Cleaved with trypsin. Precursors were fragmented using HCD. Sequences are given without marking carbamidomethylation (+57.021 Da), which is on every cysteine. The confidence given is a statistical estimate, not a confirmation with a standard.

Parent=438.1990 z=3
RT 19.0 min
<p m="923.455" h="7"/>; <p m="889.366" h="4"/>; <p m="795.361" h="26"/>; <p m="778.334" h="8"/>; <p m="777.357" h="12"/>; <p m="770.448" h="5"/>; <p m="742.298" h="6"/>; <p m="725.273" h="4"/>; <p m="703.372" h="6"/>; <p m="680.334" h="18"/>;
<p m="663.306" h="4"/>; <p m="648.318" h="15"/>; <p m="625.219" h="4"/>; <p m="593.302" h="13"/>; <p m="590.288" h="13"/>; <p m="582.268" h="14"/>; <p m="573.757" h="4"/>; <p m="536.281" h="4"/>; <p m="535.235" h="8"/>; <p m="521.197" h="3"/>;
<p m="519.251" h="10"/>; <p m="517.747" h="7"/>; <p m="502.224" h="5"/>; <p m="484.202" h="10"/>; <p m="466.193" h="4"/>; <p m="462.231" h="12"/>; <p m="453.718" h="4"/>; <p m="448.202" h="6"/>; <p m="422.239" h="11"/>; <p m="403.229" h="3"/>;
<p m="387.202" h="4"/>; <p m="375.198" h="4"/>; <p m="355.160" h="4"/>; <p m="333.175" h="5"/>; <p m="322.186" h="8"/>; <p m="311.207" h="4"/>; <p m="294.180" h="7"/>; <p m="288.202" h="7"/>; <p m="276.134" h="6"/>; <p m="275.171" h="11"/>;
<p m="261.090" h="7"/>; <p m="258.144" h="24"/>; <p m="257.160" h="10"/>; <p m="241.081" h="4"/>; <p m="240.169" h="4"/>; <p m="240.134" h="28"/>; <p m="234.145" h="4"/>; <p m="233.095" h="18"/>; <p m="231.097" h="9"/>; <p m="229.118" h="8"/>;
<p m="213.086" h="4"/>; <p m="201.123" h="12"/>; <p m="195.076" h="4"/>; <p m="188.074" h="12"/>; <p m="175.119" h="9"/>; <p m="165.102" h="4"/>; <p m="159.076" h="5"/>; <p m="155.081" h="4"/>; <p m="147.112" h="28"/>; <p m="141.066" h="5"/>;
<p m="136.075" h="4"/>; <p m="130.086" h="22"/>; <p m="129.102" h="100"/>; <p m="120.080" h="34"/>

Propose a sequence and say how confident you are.
MEEKN(+0.98)SGNFQK (confidence 99%)

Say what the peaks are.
[(120.080, "Imm-F"), (129.102, "y1-H2O"), (130.086, "y1-NH3"), (147.112, "y1"), (233.095, "a2"), (257.160, "y2-H2O"), (258.144, "y2-NH3"), (261.090, "b2"), (275.171, "y2"), (276.134, "internal FQ"), (422.239, "y3"), (453.718, "y8-NH3++"), (462.231, "y8++"), (517.747, "y9-H2O++"), (519.251, "y4-NH3"), (536.281, "y4"), (582.268, "y10-H2O++"), (593.302, "y5"), (663.306, "y6-NH3"), (680.334, "y6"), (777.357, "y7-H2O"), (778.334, "y7-NH3"), (795.361, "y7"), (923.455, "y8")]

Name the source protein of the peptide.
ATP-dependent DNA helicase Q1 (RECQL, P46063), residues 615 to 625.

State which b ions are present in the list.
b2.